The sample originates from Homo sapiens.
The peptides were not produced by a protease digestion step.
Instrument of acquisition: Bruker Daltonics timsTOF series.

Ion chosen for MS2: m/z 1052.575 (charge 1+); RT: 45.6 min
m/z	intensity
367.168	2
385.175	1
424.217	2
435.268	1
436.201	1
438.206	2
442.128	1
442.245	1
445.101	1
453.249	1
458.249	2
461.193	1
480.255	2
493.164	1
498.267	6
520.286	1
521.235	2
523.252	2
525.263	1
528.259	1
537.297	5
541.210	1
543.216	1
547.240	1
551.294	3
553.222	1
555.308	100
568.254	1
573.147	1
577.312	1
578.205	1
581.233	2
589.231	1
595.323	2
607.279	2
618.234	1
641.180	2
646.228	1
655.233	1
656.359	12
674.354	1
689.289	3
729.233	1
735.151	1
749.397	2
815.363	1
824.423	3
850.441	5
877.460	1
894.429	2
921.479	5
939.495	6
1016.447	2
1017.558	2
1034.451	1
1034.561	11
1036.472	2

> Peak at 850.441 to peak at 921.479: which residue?
gap=71.038; residue=alanine (A); residue mass=71.037

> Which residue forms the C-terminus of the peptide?
Residue: leucine or isoleucine (L/I).

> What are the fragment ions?
555.31 is y6, 656.36 is y7 +T, 939.50 is y9 +PW, 498.27 is b4, 595.32 is b5 +P, 749.40 is b7 +PG, 850.44 is b8 +T, 921.48 is b9 +A, 537.30 is y6-H2O, 824.42 is y8-H2O, 577.31 is b5-H2O, 674.35 is b6-H2O, 1034.56 is precursor-H2O, 424.22 is int. PPGTA

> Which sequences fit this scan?
IPWTPPGTAL (prob. 0.99)

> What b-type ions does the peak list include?
b4, b5, b7, b8 and b9.